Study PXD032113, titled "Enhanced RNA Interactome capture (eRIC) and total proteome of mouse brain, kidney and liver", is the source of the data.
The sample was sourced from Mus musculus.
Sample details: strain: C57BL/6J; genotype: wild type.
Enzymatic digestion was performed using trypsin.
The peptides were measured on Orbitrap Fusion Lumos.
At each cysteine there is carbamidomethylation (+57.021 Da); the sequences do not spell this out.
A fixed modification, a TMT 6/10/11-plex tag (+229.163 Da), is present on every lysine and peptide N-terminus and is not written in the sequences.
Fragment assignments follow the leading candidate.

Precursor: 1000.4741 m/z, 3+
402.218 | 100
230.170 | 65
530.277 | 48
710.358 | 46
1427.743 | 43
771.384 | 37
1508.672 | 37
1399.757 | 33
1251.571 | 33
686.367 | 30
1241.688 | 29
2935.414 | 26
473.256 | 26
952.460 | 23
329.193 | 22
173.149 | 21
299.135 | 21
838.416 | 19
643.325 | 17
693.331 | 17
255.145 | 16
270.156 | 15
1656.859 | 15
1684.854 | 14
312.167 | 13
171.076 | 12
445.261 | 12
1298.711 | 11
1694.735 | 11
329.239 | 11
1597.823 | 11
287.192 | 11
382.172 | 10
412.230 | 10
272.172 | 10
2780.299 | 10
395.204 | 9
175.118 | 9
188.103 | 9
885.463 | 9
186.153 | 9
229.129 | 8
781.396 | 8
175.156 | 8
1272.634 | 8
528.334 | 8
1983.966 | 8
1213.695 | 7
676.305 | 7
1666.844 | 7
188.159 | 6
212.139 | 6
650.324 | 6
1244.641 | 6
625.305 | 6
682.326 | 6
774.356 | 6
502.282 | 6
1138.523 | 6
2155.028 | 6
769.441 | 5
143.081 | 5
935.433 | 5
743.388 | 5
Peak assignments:
ion	m/z
int. GP[Oxidation]-CO	143.081
int. GP[Oxidation]	171.076
y1	175.118
tag ion	230.170
y2-NH3	255.145
y2	272.172
b1	287.192
int. P[Oxidation]GQ	299.135
y3-NH3	312.167
y3	329.193
b2	402.218
y4-CH4SO	412.230
a3	445.261
b3	473.256
a4	502.282
int. GP[Oxidation]K	528.334
b4	530.277
b5	643.325
y7-CH4SO	710.358
a7	743.388
int. P[Oxidation]AGP[Oxidation]KG	769.441
b7	771.384
y7	774.356
y8-CH4SO	781.396
y9-CH4SO	838.416
y10-CH4SO	952.460
y12-CH4SO	1138.523
a9	1213.695
b9	1241.688
y13-CH4SO	1251.571
b10	1298.711
a11	1399.757
b11	1427.743
y16-CH4SO	1508.672
b13	1597.823
a14	1656.859
b14-H2O	1666.844
b14	1684.854
y18-CH4SO	1694.735
b17	1983.966
b19	2155.028
Top candidate: GDAGP[Oxidation]AGP[Oxidation]KGEP[Oxidation]GSP[Oxidation]GENGAP[Oxidation]GQM[Oxidation]GPR (fair, 75%)